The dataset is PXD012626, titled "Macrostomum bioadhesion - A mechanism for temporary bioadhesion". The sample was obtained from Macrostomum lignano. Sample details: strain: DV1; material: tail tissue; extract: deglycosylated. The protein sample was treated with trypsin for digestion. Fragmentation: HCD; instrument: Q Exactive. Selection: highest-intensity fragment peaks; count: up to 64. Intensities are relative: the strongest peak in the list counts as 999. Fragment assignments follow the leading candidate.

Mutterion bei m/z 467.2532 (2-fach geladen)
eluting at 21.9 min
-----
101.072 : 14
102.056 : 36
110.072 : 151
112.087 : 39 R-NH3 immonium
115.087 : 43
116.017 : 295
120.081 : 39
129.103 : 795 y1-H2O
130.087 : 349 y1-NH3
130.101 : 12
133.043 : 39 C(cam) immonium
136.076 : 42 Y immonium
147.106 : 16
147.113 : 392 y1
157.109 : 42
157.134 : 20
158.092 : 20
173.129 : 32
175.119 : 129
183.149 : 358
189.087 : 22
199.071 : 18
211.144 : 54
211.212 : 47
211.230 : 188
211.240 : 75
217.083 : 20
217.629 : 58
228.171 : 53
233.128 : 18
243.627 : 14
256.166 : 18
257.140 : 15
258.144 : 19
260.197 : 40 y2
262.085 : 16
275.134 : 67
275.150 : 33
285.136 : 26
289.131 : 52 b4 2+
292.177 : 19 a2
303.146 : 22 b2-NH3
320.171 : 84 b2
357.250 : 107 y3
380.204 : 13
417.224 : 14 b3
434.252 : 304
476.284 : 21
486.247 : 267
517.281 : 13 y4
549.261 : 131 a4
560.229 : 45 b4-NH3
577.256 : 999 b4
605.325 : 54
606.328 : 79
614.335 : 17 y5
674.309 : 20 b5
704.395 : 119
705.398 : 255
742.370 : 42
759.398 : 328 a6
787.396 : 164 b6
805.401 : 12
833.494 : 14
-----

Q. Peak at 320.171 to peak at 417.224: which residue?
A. The two peaks differ by 97.053; this matches proline (P), residue mass 97.053.

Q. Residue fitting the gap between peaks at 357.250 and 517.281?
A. Observed 160.031, residue mass 160.031, matched to cysteine (C) with carbamidomethylation.

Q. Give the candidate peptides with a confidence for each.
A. RYPC[Carbamidomethyl]PIK
Assignment confidence: very high

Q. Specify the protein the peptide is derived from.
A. VWFA domain-containing protein (A0A1I8JFZ9), residues 1547 to 1553 (shared; other genes: 9).

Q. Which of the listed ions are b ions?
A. b2, b3, b4, b5 and b6.